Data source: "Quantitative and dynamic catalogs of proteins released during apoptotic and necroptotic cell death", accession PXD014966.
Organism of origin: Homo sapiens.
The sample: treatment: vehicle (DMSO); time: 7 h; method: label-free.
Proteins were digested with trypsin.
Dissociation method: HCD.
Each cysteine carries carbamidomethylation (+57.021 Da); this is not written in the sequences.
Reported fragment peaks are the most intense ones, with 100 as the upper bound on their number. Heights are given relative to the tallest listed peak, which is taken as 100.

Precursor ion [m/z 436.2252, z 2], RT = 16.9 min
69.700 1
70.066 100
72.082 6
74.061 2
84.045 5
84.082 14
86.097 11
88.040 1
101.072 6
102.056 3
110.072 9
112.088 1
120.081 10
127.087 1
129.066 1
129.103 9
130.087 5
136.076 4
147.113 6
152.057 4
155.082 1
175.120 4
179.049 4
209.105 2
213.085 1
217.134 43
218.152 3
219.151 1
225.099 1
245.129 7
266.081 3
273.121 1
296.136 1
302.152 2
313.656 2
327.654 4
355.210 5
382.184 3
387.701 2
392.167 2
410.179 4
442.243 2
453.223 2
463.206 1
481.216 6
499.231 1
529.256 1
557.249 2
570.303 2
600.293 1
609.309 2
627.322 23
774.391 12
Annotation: 147.113 y1 | 218.152 y2 | 355.210 y3 | 273.121 b3 | 327.654 b6^2 | 129.103 y1-H2O | 130.087 y1-NH3 | 499.231 b5-H2O | 84.082 imm. K-NH3 | 86.097 imm. L/I | 110.072 imm. H
Peptide candidates:
#1 SANIMHAK, 90%
Mods: none; Chemical formula: C36H62N12O11S; Error: -2.7 ppm; Bond coverage: 4 of 7; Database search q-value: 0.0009; Taxon: Homo sapiens; Observed mass: 870.436 Da